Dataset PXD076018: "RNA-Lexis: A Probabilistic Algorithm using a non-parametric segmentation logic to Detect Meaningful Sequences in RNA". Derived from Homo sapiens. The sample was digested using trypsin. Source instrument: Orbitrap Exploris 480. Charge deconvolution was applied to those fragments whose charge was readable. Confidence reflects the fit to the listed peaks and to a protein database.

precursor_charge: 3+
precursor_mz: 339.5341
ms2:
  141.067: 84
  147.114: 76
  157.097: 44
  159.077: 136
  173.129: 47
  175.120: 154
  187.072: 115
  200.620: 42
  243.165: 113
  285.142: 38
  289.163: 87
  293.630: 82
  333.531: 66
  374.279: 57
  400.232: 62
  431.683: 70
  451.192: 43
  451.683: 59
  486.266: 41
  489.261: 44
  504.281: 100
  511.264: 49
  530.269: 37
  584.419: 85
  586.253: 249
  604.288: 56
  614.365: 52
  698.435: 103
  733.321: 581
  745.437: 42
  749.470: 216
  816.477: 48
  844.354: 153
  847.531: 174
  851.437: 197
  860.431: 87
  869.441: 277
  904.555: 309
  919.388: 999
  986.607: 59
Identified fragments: y1+ 175.120; b3++ 200.620; precursor-H2O+++ 333.531; b3+ 400.232; y4-H2O+ 486.266; y4+ 504.281
Leading candidate: RKDIESIR
Match probability: 0.90
Modifications: none; Mass error: +3.0 ppm; Share of listed intensity explained: 9%; From protein: Aspartate--tRNA ligase, mitochondrial (DARS2, Q6PI48); Neutral mass: 1015.580 Da